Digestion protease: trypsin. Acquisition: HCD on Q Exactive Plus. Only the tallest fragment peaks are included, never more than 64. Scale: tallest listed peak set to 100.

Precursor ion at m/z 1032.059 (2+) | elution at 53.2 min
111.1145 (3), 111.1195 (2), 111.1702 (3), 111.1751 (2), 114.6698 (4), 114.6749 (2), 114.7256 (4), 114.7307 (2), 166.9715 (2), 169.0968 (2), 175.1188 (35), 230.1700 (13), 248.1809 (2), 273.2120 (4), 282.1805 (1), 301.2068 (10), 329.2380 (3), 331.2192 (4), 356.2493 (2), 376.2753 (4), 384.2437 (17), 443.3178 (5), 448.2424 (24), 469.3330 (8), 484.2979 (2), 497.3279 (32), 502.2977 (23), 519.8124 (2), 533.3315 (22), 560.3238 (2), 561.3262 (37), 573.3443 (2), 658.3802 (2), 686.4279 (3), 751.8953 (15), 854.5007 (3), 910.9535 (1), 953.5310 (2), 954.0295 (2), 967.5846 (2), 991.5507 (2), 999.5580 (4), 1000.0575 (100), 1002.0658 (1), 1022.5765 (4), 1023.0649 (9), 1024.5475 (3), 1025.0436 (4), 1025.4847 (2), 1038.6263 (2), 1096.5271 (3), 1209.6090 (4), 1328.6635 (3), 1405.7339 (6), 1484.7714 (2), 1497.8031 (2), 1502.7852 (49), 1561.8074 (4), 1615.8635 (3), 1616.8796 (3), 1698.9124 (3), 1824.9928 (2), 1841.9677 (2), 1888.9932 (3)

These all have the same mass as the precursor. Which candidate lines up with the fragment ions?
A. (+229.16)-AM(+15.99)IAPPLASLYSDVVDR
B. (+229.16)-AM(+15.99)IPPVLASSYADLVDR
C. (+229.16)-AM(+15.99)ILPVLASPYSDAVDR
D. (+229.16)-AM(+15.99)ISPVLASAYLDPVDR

B, which is (+229.16)-AM(+15.99)IPPVLASSYADLVDR.

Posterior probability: 99%
Explained peaks:
1000.0575 → precursor-CH4SO 2+
1502.7852 → y14
561.3262 → b3
175.1188 → y1
497.3279 → b3-CH4SO
448.2424 → b2
502.2977 → y4
533.3315 → a3
384.2437 → b2-CH4SO
751.8953 → y14 2+
230.1700 → whole tag
301.2068 → b1
1405.7339 → y13
1561.8074 → b13
273.2120 → a1
1209.6090 → y11
1096.5271 → y10
1888.9932 → b16
1616.8796 → y15 isotope
1615.8635 → y15
854.5007 → b6
1698.9124 → y16-CH4SO
1025.4847 → y9
1824.9928 → b16-CH4SO
1484.7714 → y14-H2O
658.3802 → b4
967.5846 → b7
1038.6263 → b8